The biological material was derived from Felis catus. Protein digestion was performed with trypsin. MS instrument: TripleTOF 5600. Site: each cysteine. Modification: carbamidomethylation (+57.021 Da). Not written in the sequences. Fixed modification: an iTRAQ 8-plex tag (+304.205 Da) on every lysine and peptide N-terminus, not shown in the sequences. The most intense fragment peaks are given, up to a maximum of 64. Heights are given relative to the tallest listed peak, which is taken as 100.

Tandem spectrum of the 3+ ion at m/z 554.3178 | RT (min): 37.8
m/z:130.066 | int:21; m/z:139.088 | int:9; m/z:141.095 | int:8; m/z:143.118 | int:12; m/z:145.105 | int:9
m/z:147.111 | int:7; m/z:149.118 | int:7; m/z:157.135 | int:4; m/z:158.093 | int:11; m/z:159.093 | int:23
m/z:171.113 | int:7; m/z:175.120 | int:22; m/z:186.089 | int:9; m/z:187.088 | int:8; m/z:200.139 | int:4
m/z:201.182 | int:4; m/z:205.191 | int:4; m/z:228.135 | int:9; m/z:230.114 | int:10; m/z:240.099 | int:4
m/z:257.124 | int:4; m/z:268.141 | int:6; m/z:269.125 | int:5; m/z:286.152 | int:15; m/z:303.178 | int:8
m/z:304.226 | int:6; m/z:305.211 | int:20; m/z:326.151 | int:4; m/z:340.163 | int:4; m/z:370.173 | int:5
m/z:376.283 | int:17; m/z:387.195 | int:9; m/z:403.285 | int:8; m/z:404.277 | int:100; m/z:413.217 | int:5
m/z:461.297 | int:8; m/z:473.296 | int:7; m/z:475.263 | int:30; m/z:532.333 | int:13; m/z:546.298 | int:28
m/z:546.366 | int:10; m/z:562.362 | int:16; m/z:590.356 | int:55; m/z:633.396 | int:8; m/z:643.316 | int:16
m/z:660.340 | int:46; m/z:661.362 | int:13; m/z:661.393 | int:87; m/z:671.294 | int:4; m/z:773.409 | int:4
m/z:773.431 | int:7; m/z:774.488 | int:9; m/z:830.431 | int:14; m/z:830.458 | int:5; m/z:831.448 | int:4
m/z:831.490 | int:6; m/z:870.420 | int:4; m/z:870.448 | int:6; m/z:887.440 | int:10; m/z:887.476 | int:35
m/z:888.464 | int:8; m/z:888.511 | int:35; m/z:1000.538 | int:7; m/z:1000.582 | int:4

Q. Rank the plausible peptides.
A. VWALGGINAATQR [0.99]

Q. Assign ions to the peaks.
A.
175.120	y1
303.178	y2
475.263	y4
546.298	y5
660.340	y6
773.431	y7
830.458	y8
887.476	y9
1000.538	y10
404.277	b1
590.356	b2
661.393	b3
774.488	b4
831.490	b5
888.511	b6
158.093	y1-17
286.152	y2-17
387.195	y3-17
643.316	y6-17
870.448	y9-17
376.283	a1
562.362	a2
633.396	a3
143.118	internal-LG-28
171.113	internal-LG
186.089	internal-NA
200.139	internal-IN-28
228.135	internal-IN
230.114	internal-TQ
257.124	internal-NAA
159.093	immonium W
305.211	intact tag

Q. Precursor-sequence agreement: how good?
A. We calculate m/z 554.3194, so the error is -2.9 ppm.